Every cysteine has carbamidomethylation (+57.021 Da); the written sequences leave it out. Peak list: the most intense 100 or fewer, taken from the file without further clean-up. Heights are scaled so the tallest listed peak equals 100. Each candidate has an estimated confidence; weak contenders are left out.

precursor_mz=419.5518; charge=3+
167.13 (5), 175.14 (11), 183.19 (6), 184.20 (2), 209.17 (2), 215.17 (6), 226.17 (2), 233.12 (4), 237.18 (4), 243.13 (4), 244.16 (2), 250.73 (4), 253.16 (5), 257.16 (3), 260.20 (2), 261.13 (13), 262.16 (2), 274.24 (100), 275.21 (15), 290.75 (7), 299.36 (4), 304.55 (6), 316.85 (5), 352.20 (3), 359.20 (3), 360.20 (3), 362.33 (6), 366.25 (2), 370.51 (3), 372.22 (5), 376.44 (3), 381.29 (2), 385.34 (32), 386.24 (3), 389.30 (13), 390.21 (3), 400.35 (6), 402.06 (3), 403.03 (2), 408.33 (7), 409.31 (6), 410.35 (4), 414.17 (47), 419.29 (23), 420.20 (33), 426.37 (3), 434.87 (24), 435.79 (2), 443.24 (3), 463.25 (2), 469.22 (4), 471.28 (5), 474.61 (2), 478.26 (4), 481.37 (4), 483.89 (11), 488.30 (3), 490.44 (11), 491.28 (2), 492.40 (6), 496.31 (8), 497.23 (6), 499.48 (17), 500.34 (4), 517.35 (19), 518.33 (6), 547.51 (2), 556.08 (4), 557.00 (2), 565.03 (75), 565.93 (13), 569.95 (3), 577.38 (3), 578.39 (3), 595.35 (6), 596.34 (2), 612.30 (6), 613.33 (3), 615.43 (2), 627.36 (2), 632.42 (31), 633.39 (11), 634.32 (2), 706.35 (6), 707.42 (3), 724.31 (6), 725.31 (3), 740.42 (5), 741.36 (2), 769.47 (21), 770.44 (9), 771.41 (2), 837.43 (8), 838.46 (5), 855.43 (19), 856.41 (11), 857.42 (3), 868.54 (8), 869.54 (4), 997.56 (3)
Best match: KMEVHDKDVR (firm)
Mods: none
Formula: C52H89N17O17S
Calculated mass: 1255.6343 Da
Share of listed intensity explained: 47%
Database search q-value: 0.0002
Precursor neutral mass: 1255.634 Da
Stretches of unproven order: E3-V4, K7-D8
Matched peaks: y1 at 175.14; b2 at 260.20; y2 at 274.24; y6(2+) at 385.34; y3 or b3 at 389.30; y7(2+) or b7(2+) at 434.87; b4-17 at 471.28; b4 at 488.30; y8-18(2+) at 490.44; y8(2+) at 499.48; y4 at 517.35; y4 iso1 at 518.33; y9(2+) at 565.03; y5 at 632.42; y5 iso1 at 633.39; b6 at 740.42; b6 iso1 at 741.36; y6 at 769.47; y6 iso1 at 770.44; y7 or b7 at 868.54; y8 at 997.56

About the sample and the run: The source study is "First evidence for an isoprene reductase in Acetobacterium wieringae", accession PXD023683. Sample details: organism: enrichment culture (Acetobacterium wieringae and Comamonas sp.); material: cells; medium: H2/bicarbonate minimal medium; treatment: isoprene; time: 10 days. The digesting enzyme was trypsin. Data were collected with HCD fragmentation on Orbitrap Fusion Lumos. Low-resolution MS/MS; allow 0.5 m/z on fragment masses.